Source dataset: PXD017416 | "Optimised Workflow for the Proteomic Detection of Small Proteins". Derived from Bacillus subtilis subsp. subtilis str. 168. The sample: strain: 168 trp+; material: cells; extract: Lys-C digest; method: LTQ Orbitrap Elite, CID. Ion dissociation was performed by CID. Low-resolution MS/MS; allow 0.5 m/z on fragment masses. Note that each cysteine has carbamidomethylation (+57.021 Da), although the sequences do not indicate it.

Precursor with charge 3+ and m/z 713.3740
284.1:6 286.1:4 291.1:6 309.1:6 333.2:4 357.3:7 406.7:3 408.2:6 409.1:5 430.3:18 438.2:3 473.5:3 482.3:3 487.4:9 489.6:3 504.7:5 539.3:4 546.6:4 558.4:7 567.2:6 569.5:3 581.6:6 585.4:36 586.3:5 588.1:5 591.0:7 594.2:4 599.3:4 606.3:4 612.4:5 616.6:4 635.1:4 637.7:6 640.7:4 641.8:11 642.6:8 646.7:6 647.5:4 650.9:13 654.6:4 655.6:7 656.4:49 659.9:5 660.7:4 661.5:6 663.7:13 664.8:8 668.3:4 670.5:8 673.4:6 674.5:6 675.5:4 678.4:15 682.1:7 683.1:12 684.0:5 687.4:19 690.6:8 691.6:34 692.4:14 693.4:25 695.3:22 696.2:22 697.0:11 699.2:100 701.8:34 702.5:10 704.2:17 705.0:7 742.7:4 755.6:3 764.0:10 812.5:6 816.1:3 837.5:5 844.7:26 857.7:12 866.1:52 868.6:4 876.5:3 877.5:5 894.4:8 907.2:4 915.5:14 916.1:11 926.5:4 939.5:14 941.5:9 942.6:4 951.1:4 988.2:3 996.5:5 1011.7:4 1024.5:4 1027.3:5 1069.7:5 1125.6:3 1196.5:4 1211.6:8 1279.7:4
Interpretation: unknown
Precursor neutral mass: 2137.100 Da